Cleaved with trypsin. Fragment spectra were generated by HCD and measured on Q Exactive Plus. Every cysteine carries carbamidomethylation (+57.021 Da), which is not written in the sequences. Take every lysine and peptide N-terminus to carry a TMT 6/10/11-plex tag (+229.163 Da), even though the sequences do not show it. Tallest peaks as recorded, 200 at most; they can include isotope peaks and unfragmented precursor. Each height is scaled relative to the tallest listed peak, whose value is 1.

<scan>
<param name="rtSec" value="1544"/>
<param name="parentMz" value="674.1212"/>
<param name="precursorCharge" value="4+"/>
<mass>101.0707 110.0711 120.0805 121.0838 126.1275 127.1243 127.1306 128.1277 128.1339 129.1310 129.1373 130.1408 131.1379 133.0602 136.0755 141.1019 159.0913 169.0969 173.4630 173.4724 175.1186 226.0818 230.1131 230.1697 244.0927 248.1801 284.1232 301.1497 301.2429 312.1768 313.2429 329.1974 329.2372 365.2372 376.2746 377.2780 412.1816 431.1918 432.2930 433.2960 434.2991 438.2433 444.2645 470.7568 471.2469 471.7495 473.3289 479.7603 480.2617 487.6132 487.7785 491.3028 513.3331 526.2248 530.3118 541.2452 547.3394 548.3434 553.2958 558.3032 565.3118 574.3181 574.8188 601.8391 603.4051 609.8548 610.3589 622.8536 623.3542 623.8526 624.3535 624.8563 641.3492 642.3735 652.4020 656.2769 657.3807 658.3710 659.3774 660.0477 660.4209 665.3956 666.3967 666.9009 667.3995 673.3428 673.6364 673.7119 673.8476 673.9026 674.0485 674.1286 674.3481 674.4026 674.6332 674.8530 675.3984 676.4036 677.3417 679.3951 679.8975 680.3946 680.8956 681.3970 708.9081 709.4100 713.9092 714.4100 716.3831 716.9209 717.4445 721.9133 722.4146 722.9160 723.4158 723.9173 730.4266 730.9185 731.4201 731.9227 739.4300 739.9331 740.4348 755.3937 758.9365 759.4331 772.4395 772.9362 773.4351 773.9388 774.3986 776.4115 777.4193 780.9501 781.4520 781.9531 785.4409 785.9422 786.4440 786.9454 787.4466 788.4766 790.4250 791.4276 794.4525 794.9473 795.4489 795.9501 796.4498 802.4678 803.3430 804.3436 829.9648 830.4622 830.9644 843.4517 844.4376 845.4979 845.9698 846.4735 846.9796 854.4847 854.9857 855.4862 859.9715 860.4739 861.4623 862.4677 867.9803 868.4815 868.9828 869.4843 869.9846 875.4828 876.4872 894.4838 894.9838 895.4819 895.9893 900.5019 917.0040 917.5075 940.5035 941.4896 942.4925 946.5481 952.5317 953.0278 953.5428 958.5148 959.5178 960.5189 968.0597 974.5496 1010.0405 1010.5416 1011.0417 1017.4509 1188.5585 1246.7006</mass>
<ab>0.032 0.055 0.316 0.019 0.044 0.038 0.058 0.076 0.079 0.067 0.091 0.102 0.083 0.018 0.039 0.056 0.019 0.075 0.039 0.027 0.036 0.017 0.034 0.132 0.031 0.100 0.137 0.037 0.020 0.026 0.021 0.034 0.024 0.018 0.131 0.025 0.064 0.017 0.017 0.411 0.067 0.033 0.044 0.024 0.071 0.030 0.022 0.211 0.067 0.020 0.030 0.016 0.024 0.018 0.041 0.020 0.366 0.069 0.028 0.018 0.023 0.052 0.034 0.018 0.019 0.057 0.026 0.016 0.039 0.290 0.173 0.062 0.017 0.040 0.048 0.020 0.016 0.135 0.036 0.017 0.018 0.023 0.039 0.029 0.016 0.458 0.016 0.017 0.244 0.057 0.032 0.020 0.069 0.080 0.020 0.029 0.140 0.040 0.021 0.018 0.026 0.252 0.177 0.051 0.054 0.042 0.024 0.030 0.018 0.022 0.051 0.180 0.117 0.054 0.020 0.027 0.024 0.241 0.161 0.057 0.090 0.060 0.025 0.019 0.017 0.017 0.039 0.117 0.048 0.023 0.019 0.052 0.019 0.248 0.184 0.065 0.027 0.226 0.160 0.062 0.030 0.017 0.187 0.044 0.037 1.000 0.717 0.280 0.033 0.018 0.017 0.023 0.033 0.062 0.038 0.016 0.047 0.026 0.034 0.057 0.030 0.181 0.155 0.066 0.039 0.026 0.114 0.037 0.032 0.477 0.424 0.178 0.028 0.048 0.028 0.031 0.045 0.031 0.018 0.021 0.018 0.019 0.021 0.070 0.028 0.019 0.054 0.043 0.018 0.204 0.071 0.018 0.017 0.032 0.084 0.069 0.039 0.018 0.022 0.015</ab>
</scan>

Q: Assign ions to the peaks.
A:
y1	376.2746
y2	433.2960
y3	547.3394
y5	790.4250
y6	861.4623
y7	958.5148
y7²⁺	479.7603
y8²⁺	553.2958
b1	329.2372
b2	444.2645
b5	802.4678
b8²⁺	574.3181
b9	1246.7006
b9²⁺	623.8526
b10²⁺	680.3946
b11²⁺	730.9185
b12²⁺	794.9473
b13²⁺	868.4815
b14²⁺	917.0040
b15²⁺	952.5317
b16²⁺	1010.0405
y3-NH3	530.3118
y4-NH3	658.3710
y6-H2O	843.4517
y6-NH3	844.4376
y7-H2O	940.5035
y7-NH3	941.4896
y7-H2O²⁺	470.7568
y7-NH3²⁺	471.2469
b5-NH3	785.4409
b8-H2O²⁺	565.3118
b11-H2O²⁺	721.9133
b12-H2O²⁺	785.9422
b13-NH3²⁺	859.9715
a1	301.2429
int. PA-CO	141.1019
int. PA	169.0969
int. TQ	230.1131
int. DQ	244.0927
int. PAD	284.1232
int. PADQ	412.1816
int. FPAD	431.1918
int. PADQN	526.2248
int. PFTVIT	659.3774
Q immonium	101.0707
F immonium	120.0805
tag ion	230.1697
tag reporter	126.1275
tag reporter	127.1243
tag reporter	127.1306
tag reporter	128.1277
tag reporter	128.1339
tag reporter	129.1310
tag reporter	129.1373
tag reporter	130.1408
tag reporter	131.1379
F immonium+i	121.0838
y1+i	377.2780
y2+i	434.2991
y7-NH3²⁺+i	471.7495
y7²⁺+i	480.2617
y3+i	548.3434
b8²⁺+i	574.8188
b9²⁺+i	624.3535
b9²⁺+2i	624.8563
b10²⁺+i	680.8956
b10²⁺+2i	681.3970
b11-H2O²⁺+i	722.4146
b11-H2O²⁺+2i	722.9160
b11-H2O²⁺+3i	723.4158
b11²⁺+i	731.4201
b11²⁺+2i	731.9227
b12-H2O²⁺+i	786.4440
b12-H2O²⁺+2i	786.9454
b12-H2O²⁺+3i	787.4466
y5+i	791.4276
b12²⁺+i	795.4489
b12²⁺+2i	795.9501
b12²⁺+3i	796.4498
b13-NH3²⁺+i	860.4739
y6+i	862.4677
b13²⁺+i	868.9828
b13²⁺+2i	869.4843
b13²⁺+3i	869.9846
b14²⁺+i	917.5075
y7-NH3+i	942.4925
b15²⁺+i	953.0278
y7+i	959.5178
y7+2i	960.5189
b16²⁺+i	1010.5416
b16²⁺+2i	1011.0417

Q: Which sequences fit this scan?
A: VDTTRPFTVITQFPADQNGK, 99%

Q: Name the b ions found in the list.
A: b1, b2, b5, b8, b9, b10, b11, b12, b13, b14, b15 and b16.

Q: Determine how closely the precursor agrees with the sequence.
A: The m/z should be 674.1220 in theory, so the error is -1.2 ppm.

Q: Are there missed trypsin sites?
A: None were missed.